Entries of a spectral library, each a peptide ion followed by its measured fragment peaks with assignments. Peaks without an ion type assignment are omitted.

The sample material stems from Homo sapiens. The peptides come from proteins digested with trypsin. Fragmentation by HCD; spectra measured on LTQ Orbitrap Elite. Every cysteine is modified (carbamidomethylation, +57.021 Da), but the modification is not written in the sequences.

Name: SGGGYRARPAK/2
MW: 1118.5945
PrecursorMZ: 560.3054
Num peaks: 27
129.102 12 y1-H2O
130.086 6 y1-NH3
136.075 6 imm. Y
145.061 10 b2
147.112 10 y1
202.083 4 b3
218.149 3 y2
259.104 4 b4
315.202 13 y3
394.694 4 b8-NH3(2+)
403.207 19 b8(2+)
451.253 4 y8-NH3(2+)
479.764 10 y9-NH3(2+)
487.252 8 b10(2+)
508.275 10 y10-NH3(2+)
542.341 10 y5
551.302 17 p-H2O(2+)
551.792 100 p-NH3(2+)
578.266 3 b6
681.415 8 y6-NH3
788.379 15 b8-NH3
805.407 5 b8
844.475 5 y7-NH3
901.498 4 y8-NH3
956.464 6 b10-NH3
958.524 6 y9-NH3
1015.545 3 y10-NH3
Confidence in the match: confident

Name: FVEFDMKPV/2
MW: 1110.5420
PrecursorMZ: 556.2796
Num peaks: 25
120.081 100 imm. F
201.123 3 internal VE-CO
215.139 31 y2
219.149 84 a2
226.155 1 internal KP
229.118 5 internal VE
247.144 21 b2
260.142 15 internal MK
263.103 5 internal FD
325.224 1 y3-H2O
343.234 9 y3
358.175 1 b3-H2O
374.134 19 internal EFD-H2O
375.168 3 internal DMK
376.186 5 b3
392.145 29 internal EFD
394.145 4 internal FDM
474.274 4 y4
491.210 2 internal VEFD
523.183 5 internal EFDM
589.306 4 y5
736.367 3 y6
847.403 2 y7-H2O
865.406 5 y7
964.477 1 y8
Confidence in the match: confident

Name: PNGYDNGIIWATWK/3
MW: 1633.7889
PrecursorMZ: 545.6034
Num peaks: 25
136.075 27 imm. Y
147.112 9 y1
159.091 27 imm. W
172.071 29 internal NG
212.102 25 b2
230.077 14 internal DN
269.123 29 b3
285.156 16 internal NGI
287.098 8 internal DNG
300.170 9 internal IW
333.192 19 y2
404.193 19 a4
432.190 20 b4
434.240 15 y3
505.280 25 y4
529.199 8 b5-H2O
530.185 14 b5-NH3
547.213 73 b5
644.230 10 b6-NH3
661.258 19 b6
691.359 42 y5
700.267 21 b7-H2O
701.253 52 b7-NH3
718.277 100 b7
804.441 36 y6
Confidence in the match: confident